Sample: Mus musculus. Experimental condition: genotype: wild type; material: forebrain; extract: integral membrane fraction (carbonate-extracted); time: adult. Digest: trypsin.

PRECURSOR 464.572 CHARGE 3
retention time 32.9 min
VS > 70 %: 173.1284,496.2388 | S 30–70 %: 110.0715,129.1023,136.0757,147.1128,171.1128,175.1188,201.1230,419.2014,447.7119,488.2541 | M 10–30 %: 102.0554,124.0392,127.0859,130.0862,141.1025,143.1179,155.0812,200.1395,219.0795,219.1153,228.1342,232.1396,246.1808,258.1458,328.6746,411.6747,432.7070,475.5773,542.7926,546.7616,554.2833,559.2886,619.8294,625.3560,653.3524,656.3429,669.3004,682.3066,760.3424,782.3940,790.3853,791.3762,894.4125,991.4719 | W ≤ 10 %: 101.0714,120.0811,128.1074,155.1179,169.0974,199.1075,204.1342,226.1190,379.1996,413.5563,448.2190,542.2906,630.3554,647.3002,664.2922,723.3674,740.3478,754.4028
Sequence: TVVTPGPAGQHDGR, confident, 99%
PTMs: none; Chemical formula: C58H94N20O20; Backbone bonds with an ion: 9 of 13; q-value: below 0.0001; Residues the ladder does not order: T1-V2, G9-D12
Fragment assignments:
173.1284 → a2
496.2388 → y10²⁺
201.1230 → b2
110.0715 → imm H
175.1188 → y1
419.2014 → y8²⁺
447.7119 → y9²⁺
232.1396 → y2
894.4125 → y9
669.3004 → y6
991.4719 → y10
546.7616 → y11²⁺
740.3478 → y7
101.0714 → imm Q
226.1190 → internal GPA